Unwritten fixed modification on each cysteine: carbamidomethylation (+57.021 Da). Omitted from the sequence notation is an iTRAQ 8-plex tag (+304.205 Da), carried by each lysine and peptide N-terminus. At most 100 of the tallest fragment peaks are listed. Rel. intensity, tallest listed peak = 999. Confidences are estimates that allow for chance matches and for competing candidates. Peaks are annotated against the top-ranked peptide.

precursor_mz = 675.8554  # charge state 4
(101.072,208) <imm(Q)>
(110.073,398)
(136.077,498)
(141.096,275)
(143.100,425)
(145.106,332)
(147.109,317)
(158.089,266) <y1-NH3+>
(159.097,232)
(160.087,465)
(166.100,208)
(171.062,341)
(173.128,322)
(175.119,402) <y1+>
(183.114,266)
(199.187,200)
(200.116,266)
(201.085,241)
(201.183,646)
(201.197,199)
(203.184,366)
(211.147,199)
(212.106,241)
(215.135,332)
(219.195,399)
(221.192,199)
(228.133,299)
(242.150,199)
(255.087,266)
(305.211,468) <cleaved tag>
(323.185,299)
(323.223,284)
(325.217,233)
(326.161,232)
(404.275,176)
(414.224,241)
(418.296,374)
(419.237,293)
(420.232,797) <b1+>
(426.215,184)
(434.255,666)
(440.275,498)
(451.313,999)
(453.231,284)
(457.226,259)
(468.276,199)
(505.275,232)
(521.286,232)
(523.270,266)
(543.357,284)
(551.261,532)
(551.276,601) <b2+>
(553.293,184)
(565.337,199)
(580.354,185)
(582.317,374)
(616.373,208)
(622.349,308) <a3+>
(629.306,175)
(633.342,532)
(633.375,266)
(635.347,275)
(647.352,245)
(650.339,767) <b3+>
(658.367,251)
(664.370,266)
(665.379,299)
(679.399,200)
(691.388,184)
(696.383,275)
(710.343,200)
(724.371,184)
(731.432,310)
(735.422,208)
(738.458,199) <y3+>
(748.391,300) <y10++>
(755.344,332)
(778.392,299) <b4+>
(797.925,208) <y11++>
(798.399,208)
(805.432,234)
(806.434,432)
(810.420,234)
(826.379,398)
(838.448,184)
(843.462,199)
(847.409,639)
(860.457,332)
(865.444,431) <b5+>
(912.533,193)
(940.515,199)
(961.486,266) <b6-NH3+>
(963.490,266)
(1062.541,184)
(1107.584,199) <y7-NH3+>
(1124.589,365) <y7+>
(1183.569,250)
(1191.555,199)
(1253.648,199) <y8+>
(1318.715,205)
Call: DMVQSIQVELEAEADKMR (prob. 0.99)
Mods: only the fixed ones | Formula: C100[13C]14H194N30[15N]2O38S2 | Theoretical neutral mass: 2699.4084 Da | Share of listed intensity explained: 20% | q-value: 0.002 | Observed mass: 2699.392 Da | Order taken from the database: I6-Q7, E9-L10, A12-D15, K16-M17

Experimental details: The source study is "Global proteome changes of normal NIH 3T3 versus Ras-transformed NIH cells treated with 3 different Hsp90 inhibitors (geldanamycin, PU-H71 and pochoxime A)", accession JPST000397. Derived from Mus musculus. The sample: material: cultured fibroblast cells; time: 24 h treatment; medium: DMEM with 10% fetal bovine serum; mixed in run: normal NIH-3T3 and Ras-transformed NIH-3T3 cells treated with vehicle (DMSO), geldanamycin, PU-H71 or pochoxime A. The digesting enzyme was trypsin. Recorded on TripleTOF 5600.